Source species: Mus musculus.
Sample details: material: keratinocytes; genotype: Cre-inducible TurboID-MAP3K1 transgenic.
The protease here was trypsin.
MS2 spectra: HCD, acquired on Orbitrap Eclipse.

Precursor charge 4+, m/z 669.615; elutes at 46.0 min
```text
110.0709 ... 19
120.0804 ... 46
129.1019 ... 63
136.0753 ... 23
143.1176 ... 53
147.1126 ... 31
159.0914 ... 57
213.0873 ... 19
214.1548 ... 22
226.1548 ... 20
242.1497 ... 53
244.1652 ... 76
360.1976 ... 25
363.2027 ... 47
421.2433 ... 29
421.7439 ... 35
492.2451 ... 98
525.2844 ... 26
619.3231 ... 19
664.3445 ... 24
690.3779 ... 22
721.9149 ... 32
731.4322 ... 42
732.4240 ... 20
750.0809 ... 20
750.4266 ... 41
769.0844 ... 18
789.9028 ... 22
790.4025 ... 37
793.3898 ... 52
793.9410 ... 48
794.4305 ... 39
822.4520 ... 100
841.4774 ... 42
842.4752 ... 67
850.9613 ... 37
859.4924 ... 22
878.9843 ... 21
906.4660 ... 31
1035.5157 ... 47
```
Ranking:
1. [Carbamidomethyl]-IAWPPPAELGGSGSALEEGIKVSKPK (prob. 30%)
2. another sequence or form (prob. 70%)
Measured neutral mass: 2674.431 Da
Peak identities: 129.1019 y1-H2O; 143.1176 a1; 147.1126 y1; 159.0914 Imm-W; 214.1548 a2; 226.1548 y2-H2O; 242.1497 b2; 244.1652 y2; 363.2027 internal PPPA; 492.2451 internal PPPAE; 525.2844 b4; 721.9149 y14^2+; 750.0809 y23^3+; 793.9410 y16^2+; 822.4520 y17^2+